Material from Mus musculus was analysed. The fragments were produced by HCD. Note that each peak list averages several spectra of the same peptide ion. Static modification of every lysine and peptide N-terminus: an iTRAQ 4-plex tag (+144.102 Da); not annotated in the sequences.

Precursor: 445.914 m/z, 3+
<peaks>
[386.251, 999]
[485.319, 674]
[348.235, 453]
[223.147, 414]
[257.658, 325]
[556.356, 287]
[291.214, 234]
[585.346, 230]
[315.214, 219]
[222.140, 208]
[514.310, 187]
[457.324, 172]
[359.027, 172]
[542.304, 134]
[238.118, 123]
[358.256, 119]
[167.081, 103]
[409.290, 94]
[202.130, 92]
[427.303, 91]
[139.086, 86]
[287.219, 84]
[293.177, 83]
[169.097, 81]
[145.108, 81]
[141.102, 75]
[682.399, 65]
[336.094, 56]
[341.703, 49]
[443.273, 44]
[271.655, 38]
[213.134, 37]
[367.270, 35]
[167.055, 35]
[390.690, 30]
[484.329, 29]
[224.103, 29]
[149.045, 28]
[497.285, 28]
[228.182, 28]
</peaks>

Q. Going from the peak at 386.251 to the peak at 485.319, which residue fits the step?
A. A gap of 99.068 fits valine (V), residue mass 99.068.

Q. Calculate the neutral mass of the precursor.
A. (m/z − 1.00728) × 3 = 1334.720 Da.

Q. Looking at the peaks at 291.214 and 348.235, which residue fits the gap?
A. It works out to 57.021, which fits glycine (G) (residue mass 57.021).

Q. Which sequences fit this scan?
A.
* GLAVAPAS(+79.97)PGK (almost certain, 99%)

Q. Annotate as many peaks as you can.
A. 386.251 (b3); 485.319 (b4); 348.235 (y2); 223.147 (y3(2+)); 257.658 (y4-H3PO4(2+)); 556.356 (b5); 291.214 (y1); 585.346 (y5-H3PO4); 315.214 (b2); 514.310 (y4-H3PO4); 457.324 (a4); 358.256 (a3); 202.130 (b1); 287.219 (a2); 293.177 (y5-H3PO4(2+)); 169.097 (int. AP); 145.108 (intact tag); 141.102 (int. AP-CO); 682.399 (y6-H3PO4); 336.094 (int. PAS(+79.97)); 341.703 (y6-H3PO4(2+)); 390.690 (y6(2+))

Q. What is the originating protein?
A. NHS-like protein 3 (Nhsl3, A2A7S8), residues 536 to 546.

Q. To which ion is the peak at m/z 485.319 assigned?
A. For m/z 485.319, the assignment is b4: the first 4 residues (GLAV), charge 1+.

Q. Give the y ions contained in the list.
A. y1, y2, y3 and y6.

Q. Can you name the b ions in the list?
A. b1, b2, b3, b4 and b5.